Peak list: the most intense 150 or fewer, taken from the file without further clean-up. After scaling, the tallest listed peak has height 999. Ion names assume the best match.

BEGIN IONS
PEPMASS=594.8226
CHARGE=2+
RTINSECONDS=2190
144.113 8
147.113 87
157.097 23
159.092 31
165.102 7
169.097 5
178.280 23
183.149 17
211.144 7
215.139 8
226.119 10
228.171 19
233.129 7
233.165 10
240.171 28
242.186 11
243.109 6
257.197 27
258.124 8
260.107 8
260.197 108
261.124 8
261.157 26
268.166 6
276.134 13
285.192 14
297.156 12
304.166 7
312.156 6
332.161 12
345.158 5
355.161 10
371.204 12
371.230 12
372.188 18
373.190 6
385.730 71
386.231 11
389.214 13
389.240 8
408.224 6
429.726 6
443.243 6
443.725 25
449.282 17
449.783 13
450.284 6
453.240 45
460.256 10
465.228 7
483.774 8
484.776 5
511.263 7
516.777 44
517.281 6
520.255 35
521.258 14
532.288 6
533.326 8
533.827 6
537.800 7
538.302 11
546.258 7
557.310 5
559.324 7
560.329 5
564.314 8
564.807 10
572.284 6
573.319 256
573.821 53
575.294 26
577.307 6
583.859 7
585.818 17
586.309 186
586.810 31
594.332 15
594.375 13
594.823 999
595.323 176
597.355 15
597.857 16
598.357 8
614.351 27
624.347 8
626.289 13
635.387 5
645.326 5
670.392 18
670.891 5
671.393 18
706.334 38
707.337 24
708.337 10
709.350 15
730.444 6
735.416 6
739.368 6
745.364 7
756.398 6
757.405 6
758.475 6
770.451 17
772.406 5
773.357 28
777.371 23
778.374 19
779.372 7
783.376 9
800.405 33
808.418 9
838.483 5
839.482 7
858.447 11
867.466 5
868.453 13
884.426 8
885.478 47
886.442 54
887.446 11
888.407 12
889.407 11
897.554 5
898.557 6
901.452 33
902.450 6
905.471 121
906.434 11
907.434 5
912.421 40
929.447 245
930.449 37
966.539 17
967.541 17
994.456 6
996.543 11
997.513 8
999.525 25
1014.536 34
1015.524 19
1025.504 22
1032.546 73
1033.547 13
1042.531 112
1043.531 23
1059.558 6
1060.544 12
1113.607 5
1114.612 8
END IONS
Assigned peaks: 147.113 y1, 260.197 y2, 389.240 y3, 614.351 y5, 770.451 y6, 385.730 y6 2+, 885.478 y7, 443.243 y7 2+, 1032.546 y8, 516.777 y8 2+, 157.097 b1, 304.166 b2, 575.294 b4, 800.405 b6, 929.447 b7, 465.228 b7 2+, 1042.531 b8, 242.186 y2-H2O, 371.230 y3-H2O, 867.466 y7-H2O, 868.453 y7-NH3, 1014.536 y8-H2O, 1015.524 y8-NH3, 783.376 b6-NH3, 912.421 b7-NH3, 1025.504 b8-NH3, 772.406 a6, 901.452 a7, 585.818 p-H2O 2+, 586.309 p-NH3 2+, 594.823 p 2+, 226.119 int(PQ), 355.161 int(PQE), 511.263 int(RPQE), 386.231 y6 2+ 13C, 517.281 y8 2+ 13C, 586.810 p-NH3 2+ 13C, 595.323 p 2+ 13C, 902.450 a7 13C, 930.449 b7 13C, 1033.547 y8 13C, 1043.531 b8 13C
Peptide: [+43.0058]-LFDRPQELK
Certainty: 85%
Mods: carbamylation on the N-terminus; Chemical formula: C53H85N15O16; Explained intensity: 61%; Protein match: DENN domain-containing protein 4C (DENND4C, Q5VZ89); Observed mass: 1187.631 Da; Order not shown by the fragments: P5-Q6

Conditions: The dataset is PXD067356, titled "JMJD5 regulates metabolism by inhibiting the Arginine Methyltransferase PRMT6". The study covers Homo sapiens and Mus musculus. Experimental condition: genotype: JMJD5 wild type. The protease here was trypsin. The peptide ions were fragmented by HCD; the mass spectrometer was Orbitrap Fusion Lumos.